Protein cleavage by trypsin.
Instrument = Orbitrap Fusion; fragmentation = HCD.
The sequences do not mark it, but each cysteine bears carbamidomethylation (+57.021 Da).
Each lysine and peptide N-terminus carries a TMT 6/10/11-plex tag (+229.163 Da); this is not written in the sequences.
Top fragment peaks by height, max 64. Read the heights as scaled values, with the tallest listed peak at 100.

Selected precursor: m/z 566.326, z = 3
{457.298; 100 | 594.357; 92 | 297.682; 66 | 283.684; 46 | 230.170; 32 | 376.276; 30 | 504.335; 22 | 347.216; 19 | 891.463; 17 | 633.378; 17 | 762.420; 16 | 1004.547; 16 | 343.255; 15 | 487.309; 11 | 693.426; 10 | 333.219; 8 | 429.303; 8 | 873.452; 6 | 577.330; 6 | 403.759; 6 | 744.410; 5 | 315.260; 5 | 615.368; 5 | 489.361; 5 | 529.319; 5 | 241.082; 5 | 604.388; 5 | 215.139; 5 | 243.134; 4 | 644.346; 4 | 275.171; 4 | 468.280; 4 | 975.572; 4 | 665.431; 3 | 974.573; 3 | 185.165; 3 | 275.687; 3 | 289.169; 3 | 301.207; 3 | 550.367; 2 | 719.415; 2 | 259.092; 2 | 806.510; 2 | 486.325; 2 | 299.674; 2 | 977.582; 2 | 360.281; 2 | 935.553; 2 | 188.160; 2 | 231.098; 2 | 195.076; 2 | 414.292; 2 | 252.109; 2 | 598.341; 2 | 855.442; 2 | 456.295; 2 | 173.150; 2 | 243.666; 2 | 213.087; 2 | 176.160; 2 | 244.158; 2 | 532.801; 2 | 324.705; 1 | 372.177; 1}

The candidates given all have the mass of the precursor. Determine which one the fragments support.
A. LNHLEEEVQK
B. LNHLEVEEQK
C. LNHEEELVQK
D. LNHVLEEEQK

Candidate D. Matching b and y ions: 6 for A, 11 for B, 7 for C and 17 for D.

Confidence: firm, 99%
Assignments:
* 457.298 = b2
* 594.357 = b3
* 297.682 = b3++
* 230.170 = tag ion
* 376.276 = y1
* 504.335 = y2
* 347.216 = b4++
* 891.463 = y5
* 633.378 = y3
* 762.420 = y4
* 1004.547 = y6
* 343.255 = b1
* 487.309 = y2-NH3
* 693.426 = b4
* 429.303 = a2
* 873.452 = y5-H2O
* 577.330 = b3-NH3
* 403.759 = b5++
* 744.410 = y4-H2O
* 315.260 = a1
* 615.368 = y3-H2O
* 241.082 = int(EE-H2O)
* 215.139 = int(LE-CO)
* 243.134 = int(LE)
* 468.280 = b6++
* 665.431 = a4
* 289.169 = b3-NH3++
* 259.092 = int(EE)
* 806.510 = b5
* 486.325 = y2-H2O
* 935.553 = b6
* 231.098 = int(EE-CO)
* 252.109 = int(NH)
* 244.158 = y2-NH3++
* 532.801 = b7++
* 372.177 = int(LEE)